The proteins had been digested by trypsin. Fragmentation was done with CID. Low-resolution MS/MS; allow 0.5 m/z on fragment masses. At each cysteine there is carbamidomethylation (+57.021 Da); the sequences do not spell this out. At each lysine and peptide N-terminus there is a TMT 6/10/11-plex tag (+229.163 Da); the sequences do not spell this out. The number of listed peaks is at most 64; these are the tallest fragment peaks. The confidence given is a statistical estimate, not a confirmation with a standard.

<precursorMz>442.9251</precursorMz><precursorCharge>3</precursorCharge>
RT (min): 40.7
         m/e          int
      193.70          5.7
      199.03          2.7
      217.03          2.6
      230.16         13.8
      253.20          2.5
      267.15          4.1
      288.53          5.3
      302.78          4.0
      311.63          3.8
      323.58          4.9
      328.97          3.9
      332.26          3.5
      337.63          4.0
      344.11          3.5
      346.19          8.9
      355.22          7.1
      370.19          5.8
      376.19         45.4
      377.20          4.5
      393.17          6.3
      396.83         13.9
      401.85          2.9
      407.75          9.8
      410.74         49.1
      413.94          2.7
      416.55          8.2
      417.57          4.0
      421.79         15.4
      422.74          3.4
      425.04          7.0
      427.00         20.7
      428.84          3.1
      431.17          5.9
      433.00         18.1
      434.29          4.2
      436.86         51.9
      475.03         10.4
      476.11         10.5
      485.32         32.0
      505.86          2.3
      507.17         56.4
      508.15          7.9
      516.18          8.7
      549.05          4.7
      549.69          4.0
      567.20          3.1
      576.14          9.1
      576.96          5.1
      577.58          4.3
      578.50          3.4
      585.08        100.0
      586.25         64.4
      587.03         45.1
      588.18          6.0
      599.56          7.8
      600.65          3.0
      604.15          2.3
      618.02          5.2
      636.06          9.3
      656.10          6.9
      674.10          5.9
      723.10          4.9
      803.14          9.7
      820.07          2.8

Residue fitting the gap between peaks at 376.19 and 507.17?
The spacing of 130.98 matches methionine (M), whose residue mass is 131.04.

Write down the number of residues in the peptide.
A total of 7 residues.

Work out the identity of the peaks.
376.19 y1+ +K
507.17 y2+ +M
636.06 y3+ +E
604.15 b3+ +RFA
346.19 b4++ +S
410.74 b5++ +E
476.11 b6++ +M
516.18 b2-NH3+
576.14 a3+
436.86 p-H2O+++
377.20 y1+ 13C
508.15 y2+ 13C

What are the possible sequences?
1. RFASEMK (prob. 99%)